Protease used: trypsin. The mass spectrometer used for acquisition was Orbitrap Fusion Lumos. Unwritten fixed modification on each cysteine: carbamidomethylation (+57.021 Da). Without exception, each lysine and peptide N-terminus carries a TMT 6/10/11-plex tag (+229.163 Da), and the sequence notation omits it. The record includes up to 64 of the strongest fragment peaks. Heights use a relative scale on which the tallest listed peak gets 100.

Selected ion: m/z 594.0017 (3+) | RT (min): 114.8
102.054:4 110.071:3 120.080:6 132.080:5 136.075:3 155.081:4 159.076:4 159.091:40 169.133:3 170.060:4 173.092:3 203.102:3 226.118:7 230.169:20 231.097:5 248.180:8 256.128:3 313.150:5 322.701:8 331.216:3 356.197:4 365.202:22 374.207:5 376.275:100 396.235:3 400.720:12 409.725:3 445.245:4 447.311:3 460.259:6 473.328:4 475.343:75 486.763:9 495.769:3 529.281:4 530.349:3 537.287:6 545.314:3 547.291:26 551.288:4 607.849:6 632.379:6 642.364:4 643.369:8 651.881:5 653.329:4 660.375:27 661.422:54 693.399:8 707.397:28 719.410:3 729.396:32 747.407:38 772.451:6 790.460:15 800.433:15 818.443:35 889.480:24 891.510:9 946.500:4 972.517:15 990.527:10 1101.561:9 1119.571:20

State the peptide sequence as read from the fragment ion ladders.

Converting the precursor at m/z 594.0017 (3+) to neutral mass gives 1778.983 Da.

y fragments, read from the C-terminus, starting with one water and one proton (19.018):
y1 376.275: +357.257 = K(+229.16)
y2 475.343: +99.068 = V
y3 661.422: +186.079 = W
y4 790.460: +129.038 = E
y5 891.510: +101.050 = T
The last y ion falls 888.48 short of MH+, which corresponds to unidentified residues

b series, N-terminal residue first, counted from a proton (1.007):
b1 331.216: +330.209 = T with the terminal +229.16
b2 460.259: +129.043 = E
b3 547.291: +87.032 = S
b4 660.375: +113.084 = L/I
b5 747.407: +87.032 = S
b6 818.443: +71.036 = A
b7 889.480: +71.037 = A
b8 990.527: +101.047 = T
b9 1119.571: +129.044 = E
Last b -> MH+ - H2O (whole peptide): 642.41 = unidentified residues

The sequence assigned to this spectrum is TESISAATEWVK, and its computed mass is 1778.982 Da. Note that the steps do not separate L from I.

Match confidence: 0.99
Matched peaks:
Imm-E: 102.054
internal AT-H2O: 155.081
internal SA: 159.076
Imm-W: 159.091
internal AT: 173.092
internal TE-CO: 203.102
cleaved tag: 230.169
internal TE: 231.097
y3-NH3 2+: 322.701
b1: 331.216
y1: 376.275
b2: 460.259
y2: 475.343
b3-H2O: 529.281
b3: 547.291
a4: 632.379
b4-H2O: 642.364
b4: 660.375
y3: 661.422
a5: 719.410
b5-H2O: 729.396
b5: 747.407
y4-H2O: 772.451
y4: 790.460
b6-H2O: 800.433
b6: 818.443
b7: 889.480
y5: 891.510
b8-H2O: 972.517
b8: 990.527
b9-H2O: 1101.561
b9: 1119.571